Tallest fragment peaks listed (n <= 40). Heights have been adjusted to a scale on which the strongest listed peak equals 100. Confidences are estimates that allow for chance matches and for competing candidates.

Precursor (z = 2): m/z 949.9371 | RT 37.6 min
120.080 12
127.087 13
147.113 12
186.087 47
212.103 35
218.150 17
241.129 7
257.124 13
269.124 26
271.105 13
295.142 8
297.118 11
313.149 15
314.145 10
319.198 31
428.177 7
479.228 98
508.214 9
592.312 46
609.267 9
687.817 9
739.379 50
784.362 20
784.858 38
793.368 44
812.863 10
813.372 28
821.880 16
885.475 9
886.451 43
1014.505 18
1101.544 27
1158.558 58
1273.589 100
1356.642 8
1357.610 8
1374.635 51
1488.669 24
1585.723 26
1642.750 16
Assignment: ANAGPNTN[Deamidated]GSQFFIC[Carbamidomethyl]TAK, probability 0.99
Formula: C81H123N23O28S; Theoretical neutral mass: 1897.8629 Da; Precursor error: -1.7 ppm; Share of listed intensity explained: 94%; Backbone bonds with an ion: 16 of 17
Assigned peaks:
120.080 12 imm(F)
127.087 13 ?
147.113 12 y1
186.087 47 b2
212.103 35 internal PN
218.150 17 y2
241.129 7 ?
257.124 13 b3
269.124 26 internal GPN
271.105 13 ?
295.142 8 internal FF
297.118 11 b4-NH3
313.149 15 internal PNT
314.145 10 b4
319.198 31 y3
428.177 7 internal PNTN[Deamidated]
479.228 98 y4
508.214 9 b6-NH3
592.312 46 y5
609.267 9 b7-NH3
687.817 9 y12^2
739.379 50 y6
784.362 20 y14-H2O^2
784.858 38 y14-NH3^2
793.368 44 y14^2
812.863 10 ?
813.372 28 y15-NH3^2
821.880 16 y15^2
885.475 9 ?
886.451 43 y7
1014.505 18 y8
1101.544 27 y9
1158.558 58 y10
1273.589 100 y11
1356.642 8 ?
1357.610 8 y12-NH3
1374.635 51 y12
1488.669 24 y13
1585.723 26 y14
1642.750 16 y15

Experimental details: Source organism: Homo sapiens. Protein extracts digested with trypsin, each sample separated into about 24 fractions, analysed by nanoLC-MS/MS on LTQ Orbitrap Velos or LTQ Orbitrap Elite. The spectra were recorded with HCD fragmentation.